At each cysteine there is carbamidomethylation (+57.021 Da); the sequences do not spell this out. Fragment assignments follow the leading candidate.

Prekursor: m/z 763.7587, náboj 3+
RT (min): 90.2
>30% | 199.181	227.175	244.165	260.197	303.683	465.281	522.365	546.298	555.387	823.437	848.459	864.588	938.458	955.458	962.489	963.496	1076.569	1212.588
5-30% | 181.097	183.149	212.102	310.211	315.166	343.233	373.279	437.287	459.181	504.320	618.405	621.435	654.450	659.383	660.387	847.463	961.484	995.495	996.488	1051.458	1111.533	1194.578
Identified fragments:
244.165	y2
343.233	y3
555.387	y5
654.450	y6
864.588	y8
315.166	b3
955.458	b8
659.383	y13-NH3^2
310.211	internal PLV
522.365	internal PLVLV
621.435	internal PLVLVV
Candidate: AN(deam)KYLYSNPTASNPLVLVVPK
Conf.: 80%
Other possibilities: ANKYLYSN(deam)PTASNPLVLVVPK (5%)
Same sequence; the site is what is uncertain.
Observed mass: 2288.254 Da

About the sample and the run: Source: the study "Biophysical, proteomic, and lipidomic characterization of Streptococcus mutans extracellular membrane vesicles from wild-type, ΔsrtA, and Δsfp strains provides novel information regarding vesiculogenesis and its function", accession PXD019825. Sample source (organism): Streptococcus mutans serotype C. The sample: material: cytoplasmic membrane; medium: Terleckyj defined medium; genotype: wild type. enzyme=trypsin. Measured on Q Exactive HF.